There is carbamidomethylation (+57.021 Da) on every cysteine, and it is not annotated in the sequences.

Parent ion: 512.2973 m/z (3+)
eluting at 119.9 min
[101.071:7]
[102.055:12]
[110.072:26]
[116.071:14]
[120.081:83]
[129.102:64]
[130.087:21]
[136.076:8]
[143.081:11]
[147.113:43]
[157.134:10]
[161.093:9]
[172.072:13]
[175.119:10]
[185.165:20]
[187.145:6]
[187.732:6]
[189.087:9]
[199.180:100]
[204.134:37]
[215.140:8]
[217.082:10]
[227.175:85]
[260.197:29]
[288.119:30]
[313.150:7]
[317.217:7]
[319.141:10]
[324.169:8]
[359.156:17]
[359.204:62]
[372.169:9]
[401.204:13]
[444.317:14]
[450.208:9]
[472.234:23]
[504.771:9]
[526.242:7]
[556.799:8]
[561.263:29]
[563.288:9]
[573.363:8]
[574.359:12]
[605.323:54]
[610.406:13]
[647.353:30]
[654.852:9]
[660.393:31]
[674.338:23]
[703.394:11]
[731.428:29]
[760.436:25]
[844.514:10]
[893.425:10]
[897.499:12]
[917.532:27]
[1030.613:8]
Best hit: LLVPSQHIGCLLGK
Probability: 99%
Modifications: only the fixed ones | Theoretical neutral mass: 1533.8701 Da | Error: -0.0 ppm | Matched intensity: 46% | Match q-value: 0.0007 | Measured neutral mass: 1533.870 Da
Fragment annotation:
mz,ion
147.113,y1
204.134,y2
317.217,y3
647.353,y6
760.436,y7
897.499,y8
556.799,y10^2+
605.323,y11^2+
654.852,y12^2+
227.175,b2
129.102,y1-H2O
130.087,y1-NH3
504.771,y9-NH3^2+
199.180,a2
313.150,internal-PSQ
450.208,internal-PSQH
563.288,internal-PSQHI
101.071,imm Q
110.072,imm H

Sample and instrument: Proteins were cut into peptides with trypsin. For these measurements the instrument was Q Exactive.